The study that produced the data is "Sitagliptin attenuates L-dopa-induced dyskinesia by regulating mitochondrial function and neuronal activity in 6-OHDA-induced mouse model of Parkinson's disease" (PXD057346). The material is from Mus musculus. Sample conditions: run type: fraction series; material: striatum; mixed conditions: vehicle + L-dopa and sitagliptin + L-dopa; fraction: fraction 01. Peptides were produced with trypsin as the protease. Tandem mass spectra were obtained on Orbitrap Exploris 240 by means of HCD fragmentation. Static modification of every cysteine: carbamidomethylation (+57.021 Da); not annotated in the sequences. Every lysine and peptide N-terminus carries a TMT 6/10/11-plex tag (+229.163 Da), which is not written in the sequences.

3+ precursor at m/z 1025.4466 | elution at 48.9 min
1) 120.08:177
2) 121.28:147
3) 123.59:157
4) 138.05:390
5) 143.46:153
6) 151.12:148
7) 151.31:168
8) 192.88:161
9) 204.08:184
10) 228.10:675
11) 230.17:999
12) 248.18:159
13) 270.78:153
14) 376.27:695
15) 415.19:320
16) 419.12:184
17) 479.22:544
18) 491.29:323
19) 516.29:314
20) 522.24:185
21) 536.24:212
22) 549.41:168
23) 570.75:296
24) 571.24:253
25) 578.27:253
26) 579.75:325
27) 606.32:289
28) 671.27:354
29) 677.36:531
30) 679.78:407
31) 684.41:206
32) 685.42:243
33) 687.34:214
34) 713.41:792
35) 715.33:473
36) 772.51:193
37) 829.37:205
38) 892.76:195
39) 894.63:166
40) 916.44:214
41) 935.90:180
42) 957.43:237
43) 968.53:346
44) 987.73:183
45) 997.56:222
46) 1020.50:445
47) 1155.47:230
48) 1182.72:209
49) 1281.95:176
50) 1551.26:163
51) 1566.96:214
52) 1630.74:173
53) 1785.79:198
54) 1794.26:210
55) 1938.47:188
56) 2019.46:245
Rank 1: STCHNQNSMSICEEFSQQADDK
Match probability: 99%
Mods: only the fixed ones
Elemental formula: C118[13C]8H198N34[15N]2O47S3
Precursor error: -13.1 ppm
Explained intensity: 49%
Bond coverage: 12 of 21
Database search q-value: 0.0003
Precursor neutral mass: 3073.318 Da
Residues the ladder does not order: S1-C3, S10-F15, S16-Q18
Fragment assignments: 120.08 [immonium F]; 230.17 [tag ion]; 376.27 [y1]; 415.19 [b5++]; 419.12 [internal CEE]; 479.22 [b6++]; 491.29 [y2]; 536.24 [b7++]; 570.75 [b8-H2O++]; 571.24 [b8-NH3++]; 578.27 [b3]; 579.75 [b8++]; 606.32 [y3]; 677.36 [y4]; 679.78 [b10-H2O++]; 687.34 [a4]; 715.33 [b4]; 829.37 [b5]; 916.44 [y6-NH3]; 957.43 [b6]; 1020.50 [y7]; 1785.79 [y13]